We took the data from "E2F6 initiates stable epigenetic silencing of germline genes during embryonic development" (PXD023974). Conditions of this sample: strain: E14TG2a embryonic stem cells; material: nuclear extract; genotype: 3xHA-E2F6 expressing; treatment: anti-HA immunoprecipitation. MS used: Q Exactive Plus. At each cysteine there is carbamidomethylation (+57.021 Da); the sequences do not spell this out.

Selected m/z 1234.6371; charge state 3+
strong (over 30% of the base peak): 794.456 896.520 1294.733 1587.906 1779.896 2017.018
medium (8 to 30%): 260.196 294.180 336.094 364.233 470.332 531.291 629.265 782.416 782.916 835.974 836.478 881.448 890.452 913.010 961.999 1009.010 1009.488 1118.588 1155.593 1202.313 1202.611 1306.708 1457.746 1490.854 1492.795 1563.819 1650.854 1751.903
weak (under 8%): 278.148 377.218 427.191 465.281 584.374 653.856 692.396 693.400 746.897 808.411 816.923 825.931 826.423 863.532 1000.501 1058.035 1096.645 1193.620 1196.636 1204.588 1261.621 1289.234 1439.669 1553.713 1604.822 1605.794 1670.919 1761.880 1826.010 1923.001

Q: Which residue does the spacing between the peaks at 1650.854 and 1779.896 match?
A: The gap amounts to 129.042; the matching residue is glutamate (E) at residue mass 129.043.

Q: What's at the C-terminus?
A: Lysine [K].

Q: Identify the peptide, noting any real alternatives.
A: LIHTLDDRTQLWASEPGT(ph)PPVPTSLPSQNPILK (almost certain, 99%)

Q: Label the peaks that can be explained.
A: 260.196 = y2 | 470.332 = y4 | 584.374 = y5 | 896.520 = y8 | 1294.733 = y12 | 1490.854 = y14 | 1587.906 = y15 | 794.456 = y15²⁺ | 1923.001 = y18 | 961.999 = y18²⁺ | 364.233 = b3 | 465.281 = b4 | 808.411 = b7 | 1193.620 = b10 | 1306.708 = b11 | 653.856 = b11²⁺ | 1492.795 = b12 | 746.897 = b12²⁺ | 1563.819 = b13 | 782.416 = b13²⁺ | 1650.854 = b14 | 825.931 = b14²⁺ | 1779.896 = b15 | 890.452 = b15²⁺ | 1204.588 = b21²⁺ | 1751.903 = y16-NH3 | 835.974 = y16-H3PO4²⁺ | 913.010 = y18-H3PO4²⁺ | 816.923 = b14-H2O²⁺ | 1761.880 = b15-H2O | 881.448 = b15-H2O²⁺ | 2017.018 = b18-H3PO4 | 1009.010 = b18-H3PO4²⁺ | 1155.593 = b21-H3PO4²⁺ | 294.180 = internal-PPV | 336.094 = internal-PGT(ph) | 427.191 = internal-PSQN | 629.265 = internal-PGT(ph)PPV | 782.916 = b13²⁺ iso1 | 826.423 = b14²⁺ iso1 | 836.478 = y16-H3PO4²⁺ iso1

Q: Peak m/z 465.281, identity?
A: The peak at m/z 465.281 comes from b4, that is, the first 4 residues (LIHT), charge 1+.

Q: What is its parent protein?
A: Serrate RNA effector molecule homolog (Srrt, Q99MR6), residues 526 to 558.